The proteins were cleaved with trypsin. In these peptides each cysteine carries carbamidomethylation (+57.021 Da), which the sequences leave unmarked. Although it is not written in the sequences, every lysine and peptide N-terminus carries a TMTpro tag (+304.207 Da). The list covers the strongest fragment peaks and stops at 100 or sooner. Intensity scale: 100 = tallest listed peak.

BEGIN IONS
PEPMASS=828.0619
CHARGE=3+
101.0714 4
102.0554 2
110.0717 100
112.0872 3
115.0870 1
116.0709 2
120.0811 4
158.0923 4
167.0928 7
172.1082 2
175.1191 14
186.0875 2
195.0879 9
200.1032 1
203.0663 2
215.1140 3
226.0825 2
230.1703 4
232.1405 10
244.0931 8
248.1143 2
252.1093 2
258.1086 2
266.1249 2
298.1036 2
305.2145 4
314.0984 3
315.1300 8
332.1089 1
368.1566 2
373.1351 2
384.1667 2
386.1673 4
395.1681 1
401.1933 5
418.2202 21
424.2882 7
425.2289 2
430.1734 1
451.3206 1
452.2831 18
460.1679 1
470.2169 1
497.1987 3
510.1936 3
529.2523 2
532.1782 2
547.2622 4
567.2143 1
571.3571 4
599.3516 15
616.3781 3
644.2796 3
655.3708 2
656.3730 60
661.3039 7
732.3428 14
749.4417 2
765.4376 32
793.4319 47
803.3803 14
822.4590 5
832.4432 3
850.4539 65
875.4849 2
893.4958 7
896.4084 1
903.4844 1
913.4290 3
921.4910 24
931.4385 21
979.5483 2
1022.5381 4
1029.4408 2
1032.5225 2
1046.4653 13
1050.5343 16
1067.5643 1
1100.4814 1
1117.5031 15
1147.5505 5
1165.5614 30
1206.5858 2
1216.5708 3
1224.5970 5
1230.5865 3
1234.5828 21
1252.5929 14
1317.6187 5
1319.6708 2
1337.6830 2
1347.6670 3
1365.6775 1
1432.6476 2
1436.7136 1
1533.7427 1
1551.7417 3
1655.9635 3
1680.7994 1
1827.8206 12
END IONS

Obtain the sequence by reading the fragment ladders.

Precursor neutral mass is 2481.164 Da (m/z 828.0619, charge state 3+).

y ladder, read from the C-terminal end, beginning with water plus a proton (19.018):
y1 175.1191: +156.1013 = R
y2 232.1405: +57.0214 = G
y3 418.2202: +186.0797 = W
y4 547.2622: +129.0420 = E
y5 661.3039: +114.0417 = N
y6 732.3428: +71.0389 = A
y7 803.3803: +71.0375 = A
y8 931.4385: +128.0582 = Q
y9 1046.4653: +115.0268 = D
y10 1117.5031: +71.0378 = A
y11 1230.5865: +113.0834 = L/I
y12 1317.6187: +87.0322 = S
y13 1432.6476: +115.0289 = D
Gap between the last y ion and the whole peptide (MH+): 1049.52 = an unresolved gap

The b series is read from the N-terminus and starts from a proton (1.007):
b1 452.2831: +451.2758 = F with the terminal +304.21
b2 599.3516: +147.0685 = F
b3 656.3730: +57.0214 = G
b4 793.4319: +137.0589 = H
b5 850.4539: +57.0220 = G
b6 921.4910: +71.0371 = A
b7 1050.5343: +129.0433 = E
b8 1165.5614: +115.0271 = D
b9 1252.5929: +87.0315 = S
b10 1365.6775: +113.0846 = L/I
b11 1436.7136: +71.0361 = A
b12 1551.7417: +115.0281 = D

For the matched peptide, FFGHGAEDSLADQAANEWGR, the calculated mass is 2481.163 Da. Telling L from I takes more than these masses.

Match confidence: firm
Assignments:
  101.0714 immonium Q
  102.0554 immonium E
  110.0717 immonium H
  112.0872 immonium R-NH3
  120.0811 immonium F
  158.0923 y1-NH3
  167.0928 int GH-CO
  172.1082 int QA-CO
  175.1191 y1
  186.0875 int AN
  195.0879 int GH
  200.1032 int QA
  203.0663 int DS
  215.1140 y2-NH3
  232.1405 y2
  244.0931 int DQ
  252.1093 int GHG
  258.1086 int GAE
  266.1249 int HGA
  305.2145 cleaved tag
  314.0984 int EDS-H2O
  315.1300 int ADQ
  332.1089 int EDS
  373.1351 int GAED
  386.1673 int ADQA
  395.1681 int HGAE
  401.1933 y3-NH3
  418.2202 y3
  424.2882 a1
  430.1734 int NEW
  452.2831 b1
  529.2523 y4-H2O
  547.2622 y4
  571.3571 a2
  599.3516 b2
  644.2796 y5-NH3
  656.3730 b3
  661.3039 y5
  732.3428 y6
  765.4376 a4
  793.4319 b4
  803.3803 y7
  822.4590 a5
  832.4432 b5-H2O
  850.4539 b5
  893.4958 a6
  903.4844 b6-H2O
  913.4290 y8-H2O
  921.4910 b6
  931.4385 y8
  1022.5381 a7
  1029.4408 y9-NH3
  1032.5225 b7-H2O
  1046.4653 y9
  1050.5343 b7
  1100.4814 y10-NH3
  1117.5031 y10
  1147.5505 b8-H2O
  1165.5614 b8
  1224.5970 a9
  1230.5865 y11
  1234.5828 b9-H2O
  1252.5929 b9
  1317.6187 y12
  1337.6830 a10
  1347.6670 b10-H2O
  1365.6775 b10
  1432.6476 y13
  1436.7136 b11
  1533.7427 b12-H2O
  1551.7417 b12